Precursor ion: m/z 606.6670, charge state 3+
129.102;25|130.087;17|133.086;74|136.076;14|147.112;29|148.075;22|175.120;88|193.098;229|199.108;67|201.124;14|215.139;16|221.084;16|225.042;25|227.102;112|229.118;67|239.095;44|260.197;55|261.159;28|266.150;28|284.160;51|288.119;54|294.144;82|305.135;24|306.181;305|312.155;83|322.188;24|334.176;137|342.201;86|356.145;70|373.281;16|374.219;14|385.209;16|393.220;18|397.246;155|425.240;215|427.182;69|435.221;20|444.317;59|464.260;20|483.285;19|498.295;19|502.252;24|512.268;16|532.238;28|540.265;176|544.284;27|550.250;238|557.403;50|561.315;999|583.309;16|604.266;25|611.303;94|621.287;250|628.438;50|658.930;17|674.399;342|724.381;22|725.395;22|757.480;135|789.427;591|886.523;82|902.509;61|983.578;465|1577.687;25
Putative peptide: (cam)-YITDAITPEEAIALLK
Assignment confidence: favoured, 75%
Marked peaks:
147.112 y1
260.197 y2
373.281 y3
444.317 y4
557.403 y5
628.438 y6
757.480 y7
886.523 y8
983.578 y9
334.176 b2
435.221 b3
550.250 b4
621.287 b5
129.102 y1-H2O
130.087 y1-NH3
483.285 y9-H2O++
532.238 b4-H2O
193.098 a1
306.181 a2
288.119 internal TDA
356.145 internal PEE
385.209 internal EAIA
427.182 internal PEEA
540.265 internal PEEAI
611.303 internal PEEAIA
136.076 immonium Y

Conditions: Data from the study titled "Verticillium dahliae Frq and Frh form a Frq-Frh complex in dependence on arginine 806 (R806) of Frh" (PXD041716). Organism(s): Verticillium dahliae JR2. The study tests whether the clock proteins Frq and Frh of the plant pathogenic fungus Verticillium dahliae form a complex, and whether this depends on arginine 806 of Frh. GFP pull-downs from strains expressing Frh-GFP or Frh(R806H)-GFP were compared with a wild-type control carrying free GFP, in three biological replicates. Experimental condition: strain: JR2; material: mycelium; medium: simulated xylem medium; time: 2 days; extract: GFP pull-down eluate. The digesting enzyme was trypsin. Spectrometer: Q Exactive HF. Charge deconvolution was applied to those fragments whose charge was readable.